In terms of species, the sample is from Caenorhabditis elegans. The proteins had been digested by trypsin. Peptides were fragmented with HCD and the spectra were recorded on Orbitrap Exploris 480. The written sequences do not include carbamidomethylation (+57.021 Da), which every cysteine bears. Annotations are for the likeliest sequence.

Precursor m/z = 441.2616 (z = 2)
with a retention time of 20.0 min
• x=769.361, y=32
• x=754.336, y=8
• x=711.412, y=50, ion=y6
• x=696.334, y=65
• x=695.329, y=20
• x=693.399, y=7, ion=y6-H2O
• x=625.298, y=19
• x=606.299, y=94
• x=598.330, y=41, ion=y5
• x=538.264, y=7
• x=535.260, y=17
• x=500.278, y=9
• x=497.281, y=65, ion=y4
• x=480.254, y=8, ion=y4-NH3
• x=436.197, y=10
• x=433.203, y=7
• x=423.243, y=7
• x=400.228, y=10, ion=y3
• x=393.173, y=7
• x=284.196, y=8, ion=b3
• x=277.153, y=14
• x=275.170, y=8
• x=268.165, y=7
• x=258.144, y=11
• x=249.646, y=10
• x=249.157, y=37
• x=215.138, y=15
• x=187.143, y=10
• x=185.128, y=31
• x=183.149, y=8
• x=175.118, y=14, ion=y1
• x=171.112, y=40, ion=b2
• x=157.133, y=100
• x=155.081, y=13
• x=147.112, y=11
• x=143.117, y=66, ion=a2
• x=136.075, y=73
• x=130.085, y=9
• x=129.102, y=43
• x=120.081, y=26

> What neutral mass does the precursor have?
With 1.00728 as the proton mass, (m/z − 1.00728) × 2 = 880.509 Da.

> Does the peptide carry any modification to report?
None.

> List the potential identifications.
AVLTPPQR (prob. 90%)

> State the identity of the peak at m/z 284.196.
Assignment for m/z 284.196: b3, i.e. the first 3 residues (AVL), charge 1+.

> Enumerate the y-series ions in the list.
y1, y3, y4, y5 and y6.

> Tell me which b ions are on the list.
b2 and b3.